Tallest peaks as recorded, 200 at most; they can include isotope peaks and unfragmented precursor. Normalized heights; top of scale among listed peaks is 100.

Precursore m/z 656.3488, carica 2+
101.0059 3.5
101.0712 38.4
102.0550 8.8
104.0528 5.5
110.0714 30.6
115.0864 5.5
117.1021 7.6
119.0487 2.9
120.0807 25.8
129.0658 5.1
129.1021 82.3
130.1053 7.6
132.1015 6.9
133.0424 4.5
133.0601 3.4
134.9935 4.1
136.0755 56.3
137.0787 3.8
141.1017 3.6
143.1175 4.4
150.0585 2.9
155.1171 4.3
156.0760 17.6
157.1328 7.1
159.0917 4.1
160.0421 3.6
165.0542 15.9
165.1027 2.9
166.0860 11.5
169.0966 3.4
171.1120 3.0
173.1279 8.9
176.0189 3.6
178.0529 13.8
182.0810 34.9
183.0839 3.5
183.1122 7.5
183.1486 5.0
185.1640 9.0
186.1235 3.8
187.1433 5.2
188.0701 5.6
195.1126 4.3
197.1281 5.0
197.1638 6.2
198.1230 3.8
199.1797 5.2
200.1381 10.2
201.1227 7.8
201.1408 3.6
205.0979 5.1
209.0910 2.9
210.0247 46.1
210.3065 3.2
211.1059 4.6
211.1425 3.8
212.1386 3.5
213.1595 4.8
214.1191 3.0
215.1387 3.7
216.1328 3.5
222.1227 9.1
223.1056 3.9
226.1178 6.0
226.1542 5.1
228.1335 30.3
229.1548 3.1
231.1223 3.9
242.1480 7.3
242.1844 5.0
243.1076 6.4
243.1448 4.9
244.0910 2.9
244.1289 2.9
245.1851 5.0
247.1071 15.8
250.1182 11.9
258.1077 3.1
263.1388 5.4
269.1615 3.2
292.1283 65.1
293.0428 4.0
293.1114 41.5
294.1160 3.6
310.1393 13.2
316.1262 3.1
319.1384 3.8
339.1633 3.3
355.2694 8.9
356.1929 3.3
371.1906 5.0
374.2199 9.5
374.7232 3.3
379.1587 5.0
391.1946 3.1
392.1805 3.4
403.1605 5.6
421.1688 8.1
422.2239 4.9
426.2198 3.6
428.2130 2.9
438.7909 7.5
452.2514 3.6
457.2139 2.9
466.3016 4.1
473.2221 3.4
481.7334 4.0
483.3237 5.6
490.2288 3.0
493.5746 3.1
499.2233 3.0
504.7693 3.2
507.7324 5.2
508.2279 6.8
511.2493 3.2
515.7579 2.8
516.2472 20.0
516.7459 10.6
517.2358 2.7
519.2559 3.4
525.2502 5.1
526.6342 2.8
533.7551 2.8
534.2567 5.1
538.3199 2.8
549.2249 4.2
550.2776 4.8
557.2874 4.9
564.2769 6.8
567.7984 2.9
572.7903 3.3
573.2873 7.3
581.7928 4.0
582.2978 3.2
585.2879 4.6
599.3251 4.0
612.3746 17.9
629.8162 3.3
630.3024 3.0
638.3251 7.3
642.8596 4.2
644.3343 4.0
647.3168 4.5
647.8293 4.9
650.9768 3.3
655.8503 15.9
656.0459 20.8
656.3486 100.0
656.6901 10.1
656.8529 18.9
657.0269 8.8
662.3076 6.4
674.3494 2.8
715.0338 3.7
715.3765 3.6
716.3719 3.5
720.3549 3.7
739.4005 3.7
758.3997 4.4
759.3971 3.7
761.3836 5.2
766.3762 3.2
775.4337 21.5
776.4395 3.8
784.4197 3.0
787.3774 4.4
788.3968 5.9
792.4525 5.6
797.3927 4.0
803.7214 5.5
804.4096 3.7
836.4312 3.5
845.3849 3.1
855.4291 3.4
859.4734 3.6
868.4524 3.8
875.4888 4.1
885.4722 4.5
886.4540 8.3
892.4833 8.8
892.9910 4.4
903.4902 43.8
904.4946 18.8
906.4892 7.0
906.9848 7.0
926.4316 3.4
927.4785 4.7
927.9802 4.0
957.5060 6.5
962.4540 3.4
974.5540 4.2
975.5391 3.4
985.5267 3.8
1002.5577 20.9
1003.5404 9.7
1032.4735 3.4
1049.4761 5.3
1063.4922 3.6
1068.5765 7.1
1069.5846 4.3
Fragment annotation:
- 101.07: imm(Q)
- 102.06: imm(E)
- 136.08: imm(Y)
- 137.08: imm(Y) M+1
- 182.08: y1
- 183.08: y1 M+1
- 242.18: b2
- 292.13: y2-H2O
- 293.11: y2-NH3
- 294.12: y2-NH3 M+1
- 310.14: y2
- 355.27: b3
- 356.19: internal-QVQ
- 371.19: internal-LQE
- 391.19: y3-H2O
- 392.18: y3-NH3
- 403.16: internal-QEY-H2O
- 421.17: internal-QEY
- 452.25: b7 2+
- 466.30: b4-NH3
- 483.32: b4
- 519.26: y4-H2O
- 534.26: internal-LQEY
- 549.22: internal-QEYQ
- 612.37: b5
- 647.83: parent-NH3 2+
- 656.35: parent 2+
- 656.85: parent 2+ M+1
- 758.40: b6-NH3
- 759.40: b6-NH3 M+1
- 775.43: b6
- 776.44: b6 M+1
- 885.47: b7-H2O
- 903.49: b7
- 904.49: b7 M+1
- 985.53: b8-NH3
- 1002.56: b8
Putative peptide: KILQEYQVQY
Probability correct: 99%
Precursor mass error: -3.1 ppm
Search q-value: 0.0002
Protein match: Glutaminase kidney isoform, mitochondrial (GLS, O94925)
Residues: 637-646
Protein's organism: Homo sapiens
Precursor neutral mass: 1310.683 Da
Order not shown by the fragments: K1-I2

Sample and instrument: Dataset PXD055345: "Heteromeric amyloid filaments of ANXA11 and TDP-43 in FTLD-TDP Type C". Species of origin: Homo sapiens. Sample conditions: material: prefrontal cortex, sarkosyl-insoluble filament extract; clinical group: FTLD-TDP type C; extract: sarkosyl-insoluble, chymotrypsin digest; fraction: 4. The peptides result from digestion with chymotrypsin. Instrument = Q Exactive Plus; fragmentation = HCD.